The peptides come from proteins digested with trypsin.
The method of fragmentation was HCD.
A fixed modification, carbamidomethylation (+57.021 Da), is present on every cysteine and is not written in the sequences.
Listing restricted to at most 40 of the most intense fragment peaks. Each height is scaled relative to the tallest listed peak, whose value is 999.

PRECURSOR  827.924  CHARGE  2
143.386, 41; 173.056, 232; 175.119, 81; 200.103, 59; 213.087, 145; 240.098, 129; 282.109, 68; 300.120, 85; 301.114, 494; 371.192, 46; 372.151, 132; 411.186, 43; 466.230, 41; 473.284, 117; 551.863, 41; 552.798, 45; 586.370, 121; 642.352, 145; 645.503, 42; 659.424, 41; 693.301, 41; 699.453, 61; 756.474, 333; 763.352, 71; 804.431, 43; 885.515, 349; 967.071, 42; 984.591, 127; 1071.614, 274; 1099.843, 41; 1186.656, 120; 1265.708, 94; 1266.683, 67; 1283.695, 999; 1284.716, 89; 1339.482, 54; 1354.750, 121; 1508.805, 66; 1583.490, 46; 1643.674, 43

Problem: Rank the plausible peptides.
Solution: [Carbamyl]-EQAPDSVEGLLNALR
Match confidence: 99%

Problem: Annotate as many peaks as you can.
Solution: 173.056 is b1, 175.119 is y1, 200.103 is int. QA, 213.087 is int. PD, 282.109 is int. PDS-H2O, 300.120 is int. PDS, 301.114 is b2, 372.151 is b3, 473.284 is y4, 586.370 is y5, 642.352 is y12++, 699.453 is y6, 756.474 is y7, 885.515 is y8, 984.591 is y9, 1071.614 is y10, 1283.695 is y12

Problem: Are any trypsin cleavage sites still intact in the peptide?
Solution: It has none.

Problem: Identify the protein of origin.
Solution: CYFIP-related Rac1 interactor A (CYRIA, Q9H0Q0), residues 289 to 303.

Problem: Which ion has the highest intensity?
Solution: mz=1283.695; ion=y12; description=the last 12 residues (PDSVEGLLNALR), charge 1+